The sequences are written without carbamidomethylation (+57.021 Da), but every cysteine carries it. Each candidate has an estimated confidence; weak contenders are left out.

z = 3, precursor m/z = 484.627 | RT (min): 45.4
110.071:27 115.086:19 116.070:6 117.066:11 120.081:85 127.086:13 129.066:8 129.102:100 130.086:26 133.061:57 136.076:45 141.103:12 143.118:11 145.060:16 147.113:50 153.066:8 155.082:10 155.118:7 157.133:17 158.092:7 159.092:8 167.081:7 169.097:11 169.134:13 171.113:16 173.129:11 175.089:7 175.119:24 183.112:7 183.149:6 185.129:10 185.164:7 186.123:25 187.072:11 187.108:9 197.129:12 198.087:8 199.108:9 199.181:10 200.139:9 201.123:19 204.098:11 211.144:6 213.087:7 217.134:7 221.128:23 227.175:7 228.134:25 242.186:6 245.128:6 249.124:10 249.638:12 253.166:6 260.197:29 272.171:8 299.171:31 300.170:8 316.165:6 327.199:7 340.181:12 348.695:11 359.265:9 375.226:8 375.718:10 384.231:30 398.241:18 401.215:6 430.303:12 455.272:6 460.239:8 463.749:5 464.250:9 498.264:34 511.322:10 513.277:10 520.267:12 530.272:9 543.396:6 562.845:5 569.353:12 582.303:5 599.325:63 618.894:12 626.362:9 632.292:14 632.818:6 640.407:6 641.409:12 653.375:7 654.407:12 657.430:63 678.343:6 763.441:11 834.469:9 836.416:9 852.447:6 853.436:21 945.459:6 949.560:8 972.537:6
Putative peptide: GSALRNPVNLAVLK
Confidence: high
Next best: -
Mods: none; Elemental formula: C64H114N20O18; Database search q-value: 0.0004; Precursor neutral mass: 1450.859 Da; Residues the ladder does not order: G1-S2, L4-N6, N9-L10
Ion assignments:
  117.066 a2
  129.102 y1-H2O
  130.086 y1-NH3
  145.060 b2
  147.113 y1
  198.087 b3-H2O
  242.186 y2-H2O
  260.197 y2
  299.171 internal NLA
  300.170 b6++
  340.181 b7-NH3++
  348.695 b7++
  359.265 y3
  398.241 internal VNLA
  430.303 y4
  455.272 internal ALRN
  582.303 b6-NH3
  599.325 b6
  618.894 y11++
  640.407 y6-NH3
  654.407 y12++
  657.430 y6

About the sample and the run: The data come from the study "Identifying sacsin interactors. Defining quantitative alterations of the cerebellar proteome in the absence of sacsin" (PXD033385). Species in the dataset: Homo sapiens and Mus musculus. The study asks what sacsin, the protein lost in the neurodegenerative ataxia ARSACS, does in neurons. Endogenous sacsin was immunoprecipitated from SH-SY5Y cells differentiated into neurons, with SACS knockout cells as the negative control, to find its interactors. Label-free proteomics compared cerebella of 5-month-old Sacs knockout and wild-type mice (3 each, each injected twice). Experimental condition: strain: C57BL/6; material: cerebellum; genotype: Sacs knockout; extract: whole tissue lysate (8 M urea); method: Orbitrap Exploris 480. The proteins were cleaved with trypsin. The experiment used HCD for fragmentation.